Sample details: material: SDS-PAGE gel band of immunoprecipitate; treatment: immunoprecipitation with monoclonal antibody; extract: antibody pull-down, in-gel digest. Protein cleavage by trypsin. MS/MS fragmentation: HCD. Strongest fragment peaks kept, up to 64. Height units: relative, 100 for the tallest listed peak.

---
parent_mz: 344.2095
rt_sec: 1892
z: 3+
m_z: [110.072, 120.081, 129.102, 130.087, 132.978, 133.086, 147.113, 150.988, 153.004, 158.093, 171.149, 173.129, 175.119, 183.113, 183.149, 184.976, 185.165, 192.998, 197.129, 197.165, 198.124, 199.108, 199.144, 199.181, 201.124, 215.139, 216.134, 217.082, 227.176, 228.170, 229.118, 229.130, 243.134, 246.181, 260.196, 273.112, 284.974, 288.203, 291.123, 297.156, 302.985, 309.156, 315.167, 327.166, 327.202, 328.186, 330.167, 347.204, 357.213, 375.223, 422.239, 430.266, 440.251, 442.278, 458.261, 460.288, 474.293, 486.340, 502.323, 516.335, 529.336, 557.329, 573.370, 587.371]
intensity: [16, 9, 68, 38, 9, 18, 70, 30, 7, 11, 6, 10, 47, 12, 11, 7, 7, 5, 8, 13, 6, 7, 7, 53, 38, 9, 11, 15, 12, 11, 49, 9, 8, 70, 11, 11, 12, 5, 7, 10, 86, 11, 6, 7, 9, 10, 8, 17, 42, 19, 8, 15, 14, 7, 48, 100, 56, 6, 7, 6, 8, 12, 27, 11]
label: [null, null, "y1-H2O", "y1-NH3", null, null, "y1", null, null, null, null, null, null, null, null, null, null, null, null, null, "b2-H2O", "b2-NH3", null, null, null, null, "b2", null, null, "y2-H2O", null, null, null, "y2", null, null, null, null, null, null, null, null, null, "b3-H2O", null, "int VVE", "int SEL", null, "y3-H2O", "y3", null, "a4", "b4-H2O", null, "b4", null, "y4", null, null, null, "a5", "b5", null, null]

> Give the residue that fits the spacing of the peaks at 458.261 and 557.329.
gap=99.068; residue=valine (V); residue mass=99.068

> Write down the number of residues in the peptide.
9 residues in total.

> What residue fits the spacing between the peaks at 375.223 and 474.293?
The match is valine (V): gap 99.070, residue mass 99.068.

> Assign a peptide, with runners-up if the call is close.
KSELVVEVK (almost certain)

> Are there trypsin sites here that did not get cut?
Uncut after K1; total 1.